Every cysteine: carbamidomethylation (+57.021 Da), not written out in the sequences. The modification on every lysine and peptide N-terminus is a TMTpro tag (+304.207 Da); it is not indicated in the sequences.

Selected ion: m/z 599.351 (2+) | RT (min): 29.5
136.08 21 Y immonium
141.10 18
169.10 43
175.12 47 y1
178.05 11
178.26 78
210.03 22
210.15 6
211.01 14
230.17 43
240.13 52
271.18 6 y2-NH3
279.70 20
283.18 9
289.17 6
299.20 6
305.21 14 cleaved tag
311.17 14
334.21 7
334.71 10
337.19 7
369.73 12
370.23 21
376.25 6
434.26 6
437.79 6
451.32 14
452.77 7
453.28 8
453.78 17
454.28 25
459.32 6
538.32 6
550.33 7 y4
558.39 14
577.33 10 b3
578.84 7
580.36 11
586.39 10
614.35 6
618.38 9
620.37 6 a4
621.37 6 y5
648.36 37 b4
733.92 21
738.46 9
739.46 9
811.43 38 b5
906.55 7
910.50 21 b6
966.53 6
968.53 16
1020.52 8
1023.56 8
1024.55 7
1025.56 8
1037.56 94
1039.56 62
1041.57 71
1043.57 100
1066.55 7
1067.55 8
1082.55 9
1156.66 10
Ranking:
- GSQAYVLR, 0.99
Formula: C47[13C]7H89N13[15N]2O15
Cleavages seen: 5 of 7
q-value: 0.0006
Precursor neutral mass: 1196.687 Da
Residues whose order the peaks leave open: G1-Q3

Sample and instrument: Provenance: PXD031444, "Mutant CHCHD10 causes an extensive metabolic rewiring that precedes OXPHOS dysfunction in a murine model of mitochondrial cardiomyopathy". Sample species: Mus musculus. Sample conditions: material: heart. The protease used was trypsin. These are HCD spectra acquired on Orbitrap Fusion Lumos.